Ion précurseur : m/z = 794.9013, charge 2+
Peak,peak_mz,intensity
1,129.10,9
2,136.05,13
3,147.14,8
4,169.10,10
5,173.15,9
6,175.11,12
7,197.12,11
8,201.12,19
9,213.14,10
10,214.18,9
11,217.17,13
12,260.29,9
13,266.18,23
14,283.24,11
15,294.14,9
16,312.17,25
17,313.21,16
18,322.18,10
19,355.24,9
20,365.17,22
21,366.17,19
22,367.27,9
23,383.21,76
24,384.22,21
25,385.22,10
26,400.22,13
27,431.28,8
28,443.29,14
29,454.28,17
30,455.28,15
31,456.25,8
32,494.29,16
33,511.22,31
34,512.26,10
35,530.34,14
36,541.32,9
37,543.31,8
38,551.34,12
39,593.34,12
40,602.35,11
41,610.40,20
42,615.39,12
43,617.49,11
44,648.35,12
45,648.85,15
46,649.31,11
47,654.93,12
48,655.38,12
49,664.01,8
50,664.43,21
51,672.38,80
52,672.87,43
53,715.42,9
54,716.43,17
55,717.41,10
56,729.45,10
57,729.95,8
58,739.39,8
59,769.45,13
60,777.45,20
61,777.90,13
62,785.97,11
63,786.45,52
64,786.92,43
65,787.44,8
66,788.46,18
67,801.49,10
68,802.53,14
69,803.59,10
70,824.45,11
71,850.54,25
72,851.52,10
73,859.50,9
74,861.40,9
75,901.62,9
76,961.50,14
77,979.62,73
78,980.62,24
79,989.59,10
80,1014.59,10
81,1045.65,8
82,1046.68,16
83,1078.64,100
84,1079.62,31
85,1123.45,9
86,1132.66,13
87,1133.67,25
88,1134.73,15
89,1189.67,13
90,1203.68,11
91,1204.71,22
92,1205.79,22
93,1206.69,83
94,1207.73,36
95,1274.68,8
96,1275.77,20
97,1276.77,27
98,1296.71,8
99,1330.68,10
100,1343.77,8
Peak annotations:
- 175.11: y1
- 551.34: y4
- 664.43: y5
- 850.54: y7
- 979.62: y8
- 1078.64: y9
- 1206.69: y10
- 1343.77: y11
- 672.38: y11^2
- 729.45: y12^2
- 383.21: b3
- 511.22: b4
- 610.40: b5
- 739.39: b6
- 1189.67: y10-17
- 365.17: b3-18
- 494.29: b4-17
- 593.34: b5-17
- 355.24: a3
- 785.97: prec-18^2
- 136.05: imm Y
- 384.22: b3 M+1
- 512.26: b4 M+1
- 851.52: y7 M+1
- 980.62: y8 M+1
- 1079.62: y9 M+1
- 1207.73: y10 M+1
Sequence: MNHQVESVLNYVR - 99%
Theoretical neutral mass: 1587.7828 Da | Share of listed intensity explained: 43% | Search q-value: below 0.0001 | Stretches of unproven order: S7-V8, N10-V12

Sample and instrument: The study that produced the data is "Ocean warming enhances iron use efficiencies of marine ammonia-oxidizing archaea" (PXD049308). Organism(s): Nitrosopumilus maritimus SCM1. Sample details: strain: SCM1; material: whole cells; medium: trace metal clean medium with 1 mM ammonia. The digestion used trypsin. The peptides were measured on Orbitrap Fusion. Low-resolution MS/MS; allow 0.5 m/z on fragment masses.